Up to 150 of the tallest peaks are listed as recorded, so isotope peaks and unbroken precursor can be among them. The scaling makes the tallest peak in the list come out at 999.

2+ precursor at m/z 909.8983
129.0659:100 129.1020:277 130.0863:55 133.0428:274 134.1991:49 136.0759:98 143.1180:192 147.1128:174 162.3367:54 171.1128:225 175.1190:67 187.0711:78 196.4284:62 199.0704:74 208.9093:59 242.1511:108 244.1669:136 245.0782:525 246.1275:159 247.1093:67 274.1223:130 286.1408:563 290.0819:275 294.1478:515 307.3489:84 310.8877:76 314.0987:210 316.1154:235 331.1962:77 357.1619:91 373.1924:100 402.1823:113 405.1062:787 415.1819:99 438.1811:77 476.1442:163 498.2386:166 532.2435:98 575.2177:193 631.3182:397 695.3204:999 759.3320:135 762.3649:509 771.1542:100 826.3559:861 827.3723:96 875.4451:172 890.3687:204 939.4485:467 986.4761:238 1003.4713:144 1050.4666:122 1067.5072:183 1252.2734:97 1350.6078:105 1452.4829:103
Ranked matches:
1. VADEC(cam)IQIM(ox)GGMGFM(ox)K | 65%
2. VADEC(cam)IQIMGGM(ox)GFM(ox)K | 35%
The doubt is over which residue is modified.
Source protein: Very long-chain specific acyl-CoA dehydrogenase, mitochondrial (Acadvl, P50544); Residues: 430-445; Protein's organism: Mus musculus
Assignments for the leading candidate:
- 129.10: y1-H2O+
- 130.09: y1-NH3+
- 133.04: immonium C(cam)
- 143.12: a2+
- 147.11: y1+
- 171.11: b2+
- 286.14: b3+
- 294.15: y2+
- 316.12: internal ADE
- 402.18: internal C(cam)IQ
- 405.11: internal DEC(cam)
- 415.18: b4+
- 476.14: internal ADEC(cam)
- 498.24: y4+
- 575.22: b5+
- 826.36: y8-CH4SO+
- 939.45: y9-CH4SO+
- 1067.51: y10-CH4SO+

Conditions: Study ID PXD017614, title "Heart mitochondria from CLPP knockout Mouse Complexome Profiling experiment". The origin of the sample is Mus musculus. Sample conditions: material: heart mitochondria; extract: digitonin, BN-PAGE gel slices. For digestion, trypsin was used. Note that the instrument was Q Exactive. Where isotope peaks gave a fragment's charge, it was converted to its singly charged m/z.